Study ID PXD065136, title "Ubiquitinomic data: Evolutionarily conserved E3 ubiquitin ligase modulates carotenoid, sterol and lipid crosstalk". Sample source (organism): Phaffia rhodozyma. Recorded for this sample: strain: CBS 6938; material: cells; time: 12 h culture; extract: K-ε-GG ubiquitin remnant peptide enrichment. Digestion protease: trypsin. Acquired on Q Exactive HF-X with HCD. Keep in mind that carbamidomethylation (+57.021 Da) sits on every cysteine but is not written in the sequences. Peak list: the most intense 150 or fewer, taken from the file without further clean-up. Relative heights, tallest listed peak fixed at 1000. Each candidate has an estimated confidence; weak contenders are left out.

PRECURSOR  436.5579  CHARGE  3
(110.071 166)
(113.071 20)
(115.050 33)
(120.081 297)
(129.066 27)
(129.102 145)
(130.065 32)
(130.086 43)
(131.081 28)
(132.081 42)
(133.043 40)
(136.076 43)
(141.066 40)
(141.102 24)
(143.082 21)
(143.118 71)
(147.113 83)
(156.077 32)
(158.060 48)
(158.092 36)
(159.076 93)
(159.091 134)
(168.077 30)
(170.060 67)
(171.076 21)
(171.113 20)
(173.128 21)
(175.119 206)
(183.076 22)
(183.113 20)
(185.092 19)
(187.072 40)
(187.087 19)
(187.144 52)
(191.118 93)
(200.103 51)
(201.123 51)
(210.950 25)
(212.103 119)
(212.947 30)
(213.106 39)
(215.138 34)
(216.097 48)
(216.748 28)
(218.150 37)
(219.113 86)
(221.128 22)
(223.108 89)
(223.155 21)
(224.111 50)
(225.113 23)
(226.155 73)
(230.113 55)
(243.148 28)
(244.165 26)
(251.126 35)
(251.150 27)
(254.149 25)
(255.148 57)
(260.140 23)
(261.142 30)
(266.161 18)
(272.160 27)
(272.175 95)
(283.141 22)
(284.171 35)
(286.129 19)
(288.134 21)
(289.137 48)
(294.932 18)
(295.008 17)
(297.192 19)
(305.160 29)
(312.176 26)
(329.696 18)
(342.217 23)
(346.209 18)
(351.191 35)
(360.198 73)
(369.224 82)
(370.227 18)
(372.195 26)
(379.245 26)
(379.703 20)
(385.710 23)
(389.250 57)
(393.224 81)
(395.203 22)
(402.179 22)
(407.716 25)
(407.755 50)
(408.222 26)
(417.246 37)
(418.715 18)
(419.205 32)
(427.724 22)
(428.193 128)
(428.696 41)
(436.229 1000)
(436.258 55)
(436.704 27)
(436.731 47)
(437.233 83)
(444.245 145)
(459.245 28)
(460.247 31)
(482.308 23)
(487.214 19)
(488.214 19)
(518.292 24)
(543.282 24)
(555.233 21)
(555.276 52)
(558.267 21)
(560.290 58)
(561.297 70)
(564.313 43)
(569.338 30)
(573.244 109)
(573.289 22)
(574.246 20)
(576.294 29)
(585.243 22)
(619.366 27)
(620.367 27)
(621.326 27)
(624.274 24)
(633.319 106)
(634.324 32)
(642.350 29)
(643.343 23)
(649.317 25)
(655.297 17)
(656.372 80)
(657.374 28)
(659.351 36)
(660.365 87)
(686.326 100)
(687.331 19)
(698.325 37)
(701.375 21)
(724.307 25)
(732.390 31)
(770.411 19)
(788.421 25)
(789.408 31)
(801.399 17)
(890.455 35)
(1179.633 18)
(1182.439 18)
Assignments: 147.113 = y1+ | 389.250 = y2+ | 518.292 = y3+ | 633.319 = y4+ | 732.390 = y5+ | 789.408 = y6+ | 890.455 = y7+ | 219.113 = b2+ | 129.102 = y1-H2O+ | 130.086 = y1-NH3+ | 558.267 = b6-H2O+ | 191.118 = a2+ | 120.081 = F immonium | 634.324 = y4+ iso1
Likeliest peptide: FAAQTGVDEK[GG]K
Assignment confidence: 99%
Other possibilities: -
Modified residues: a diglycine remnant of ubiquitin on K10; Molecular formula: C56H90N16O20; Theoretical neutral mass: 1306.6517 Da; Species: Phaffia rhodozyma; Measured neutral mass: 1306.652 Da